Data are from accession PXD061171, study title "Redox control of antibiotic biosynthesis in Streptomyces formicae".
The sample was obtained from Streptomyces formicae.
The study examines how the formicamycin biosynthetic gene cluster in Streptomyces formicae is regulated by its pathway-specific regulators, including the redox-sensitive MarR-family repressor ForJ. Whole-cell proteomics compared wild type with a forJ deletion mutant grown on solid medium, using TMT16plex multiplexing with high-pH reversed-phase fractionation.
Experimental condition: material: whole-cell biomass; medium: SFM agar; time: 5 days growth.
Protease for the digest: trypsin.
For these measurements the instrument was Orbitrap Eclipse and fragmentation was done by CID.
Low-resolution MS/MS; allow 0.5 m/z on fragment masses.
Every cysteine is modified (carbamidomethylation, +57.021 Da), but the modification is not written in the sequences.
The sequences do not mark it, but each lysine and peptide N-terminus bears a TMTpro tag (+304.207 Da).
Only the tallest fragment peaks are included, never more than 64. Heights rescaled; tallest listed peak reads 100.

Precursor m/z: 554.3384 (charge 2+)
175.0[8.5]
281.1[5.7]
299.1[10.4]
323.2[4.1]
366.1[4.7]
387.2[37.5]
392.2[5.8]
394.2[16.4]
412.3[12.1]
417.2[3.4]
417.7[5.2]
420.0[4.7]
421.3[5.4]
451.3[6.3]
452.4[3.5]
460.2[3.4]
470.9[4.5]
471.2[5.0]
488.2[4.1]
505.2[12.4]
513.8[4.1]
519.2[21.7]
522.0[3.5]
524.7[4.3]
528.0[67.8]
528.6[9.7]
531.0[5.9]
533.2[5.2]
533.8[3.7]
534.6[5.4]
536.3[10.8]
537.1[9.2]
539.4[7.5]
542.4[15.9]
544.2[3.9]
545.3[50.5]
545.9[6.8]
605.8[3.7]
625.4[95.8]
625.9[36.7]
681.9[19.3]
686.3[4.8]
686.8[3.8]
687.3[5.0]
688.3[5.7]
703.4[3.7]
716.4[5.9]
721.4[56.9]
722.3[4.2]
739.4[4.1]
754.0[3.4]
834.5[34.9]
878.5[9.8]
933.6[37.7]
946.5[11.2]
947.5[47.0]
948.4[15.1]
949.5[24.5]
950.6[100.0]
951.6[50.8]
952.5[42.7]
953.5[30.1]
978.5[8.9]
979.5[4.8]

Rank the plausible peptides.
1. SLSEIVR (95%)

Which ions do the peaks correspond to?
175.0 (y(1)), 387.2 (y(3)), 716.4 (y(6)), 392.2 (b(1)), 505.2 (b(2)), 721.4 (b(4)), 834.5 (b(5)), 933.6 (b(6)), 703.4 (b(4)-H2O), 545.3 (parent-H2O²⁺), 722.3 (b(4) iso1)

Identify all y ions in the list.
y1, y3 and y6.